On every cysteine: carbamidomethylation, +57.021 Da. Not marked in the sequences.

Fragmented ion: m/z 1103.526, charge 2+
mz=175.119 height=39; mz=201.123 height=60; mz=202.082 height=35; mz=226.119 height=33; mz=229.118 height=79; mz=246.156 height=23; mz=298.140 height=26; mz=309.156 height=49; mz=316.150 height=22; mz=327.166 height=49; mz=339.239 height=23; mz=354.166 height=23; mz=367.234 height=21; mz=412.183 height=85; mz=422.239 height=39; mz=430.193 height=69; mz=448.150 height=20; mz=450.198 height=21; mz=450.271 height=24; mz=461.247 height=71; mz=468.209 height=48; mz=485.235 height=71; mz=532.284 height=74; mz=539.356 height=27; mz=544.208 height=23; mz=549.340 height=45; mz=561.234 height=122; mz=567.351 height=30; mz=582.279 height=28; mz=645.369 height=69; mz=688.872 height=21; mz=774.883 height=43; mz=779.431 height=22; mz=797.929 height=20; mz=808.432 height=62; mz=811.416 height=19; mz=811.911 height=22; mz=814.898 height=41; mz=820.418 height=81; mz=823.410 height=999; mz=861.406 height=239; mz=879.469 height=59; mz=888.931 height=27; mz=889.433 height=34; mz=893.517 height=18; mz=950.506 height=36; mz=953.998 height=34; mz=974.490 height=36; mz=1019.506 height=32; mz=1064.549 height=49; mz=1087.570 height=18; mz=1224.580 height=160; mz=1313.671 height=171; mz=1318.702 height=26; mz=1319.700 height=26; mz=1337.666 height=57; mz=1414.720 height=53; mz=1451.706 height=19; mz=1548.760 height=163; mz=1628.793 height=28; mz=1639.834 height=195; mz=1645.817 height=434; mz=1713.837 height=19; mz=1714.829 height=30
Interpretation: DLSNMPPNICNAAYLASQAR, 99%
Formula: C92H148N28O31S2
Theoretical neutral mass: 2205.0307 Da
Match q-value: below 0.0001
Neutral mass: 2205.037 Da
Peak assignments: y1 = 175.12, a2 = 201.12, int(SN) = 202.08, b2 = 229.12, y2 = 246.16, b3-18 = 298.14, int(PPN) = 309.16, b3 = 316.15, b4-18 = 412.18, int(PPNI) = 422.24, b4 = 430.19, y4 = 461.25, y5 = 532.28, b5-17 = 544.21, b5 = 561.23, int(PPNIC) = 582.28, y6 = 645.37, y14^2 = 774.88, y7 = 808.43, y15-17^2 = 814.90, y15^2 = 823.41, y8 = 879.47, y16^2 = 888.93, y16^2 13C = 889.43, y9 = 950.51, y10 = 1064.55, y11 = 1224.58, y12 = 1337.67, y13 = 1451.71, y14 = 1548.76, y15-17 = 1628.79, y15 = 1645.82
Apparently also in the isolation window: VTVGPLPQTPELIPSASEQSR [z=2] - b6 = 567.35, y8 = 861.41, b9 = 893.52, y9 = 974.49, y10 = 1087.57, y12 = 1313.67, y13 = 1414.72, y15 = 1639.83

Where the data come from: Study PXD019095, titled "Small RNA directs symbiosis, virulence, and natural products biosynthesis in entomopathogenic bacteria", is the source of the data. Organism(s): Photorhabdus laumondii. The proteins were cleaved with trypsin. Mass spectrometer used: Q Exactive.